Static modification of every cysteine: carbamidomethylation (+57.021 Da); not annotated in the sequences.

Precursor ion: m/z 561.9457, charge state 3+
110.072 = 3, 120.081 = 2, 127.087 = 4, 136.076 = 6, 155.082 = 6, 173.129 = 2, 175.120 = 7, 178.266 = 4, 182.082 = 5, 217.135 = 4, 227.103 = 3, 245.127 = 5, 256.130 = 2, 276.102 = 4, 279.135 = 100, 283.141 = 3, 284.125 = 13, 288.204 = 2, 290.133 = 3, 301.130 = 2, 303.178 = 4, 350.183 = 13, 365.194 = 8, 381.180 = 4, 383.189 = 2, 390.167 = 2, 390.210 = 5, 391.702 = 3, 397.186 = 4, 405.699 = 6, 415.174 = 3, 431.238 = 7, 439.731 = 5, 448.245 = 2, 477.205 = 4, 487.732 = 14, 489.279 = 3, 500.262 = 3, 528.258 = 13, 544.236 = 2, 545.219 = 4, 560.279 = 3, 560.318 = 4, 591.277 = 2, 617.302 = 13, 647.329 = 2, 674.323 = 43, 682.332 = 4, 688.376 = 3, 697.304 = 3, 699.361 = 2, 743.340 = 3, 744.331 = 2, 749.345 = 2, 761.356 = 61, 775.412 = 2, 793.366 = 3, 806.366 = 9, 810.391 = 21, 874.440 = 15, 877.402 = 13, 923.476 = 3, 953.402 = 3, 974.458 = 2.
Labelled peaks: y7 761.356 | y6 674.323 | b7 810.391 | y8 874.440 | b4 528.258 | y5 617.302 | b3 365.194 | y3 431.238 | y1 175.120 | Imm-Y 136.076 | int(PG) 155.082 | b7++ 405.699 | y7++ 381.180 | b7-NH3++ 397.186 | int(PG-CO) 127.087 | b6 682.332 | y2 303.178 | a4 500.262 | int(PGQ) 283.141 | y4 560.279 | b8 923.476 | y7-H2O 743.340 | int(NHY) 415.174 | b7-NH3 793.366 | Imm-H 110.072 | int(HY) 301.130 | y7-NH3 744.331
Leading candidate: LNHYPGQLSGGEQQR
Confidence in the match: confident, 99%
Chemical formula: C71H110N24O24 | Theoretical neutral mass: 1682.8125 Da | Mass error: +1.7 ppm | Bonds covered: 11 of 14 | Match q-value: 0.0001 | Protein: ABC transporter, ATP-binding protein (Involved in lysophospholipase L1 biosynthesis) (RHE_CH03938, Q2K3A3) | Residues: 137-151 | Organism: Rhizobium etli | Observed mass: 1682.815 Da | Residues the ladder does not order: L1-H3, P5-G6

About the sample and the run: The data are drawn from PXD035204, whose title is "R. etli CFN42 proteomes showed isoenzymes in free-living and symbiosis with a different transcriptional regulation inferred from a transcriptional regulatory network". Sample origin: Rhizobium etli CFN 42. Proteolysis was carried out with trypsin. Acquisition details: instrument LTQ, fragmentation HCD.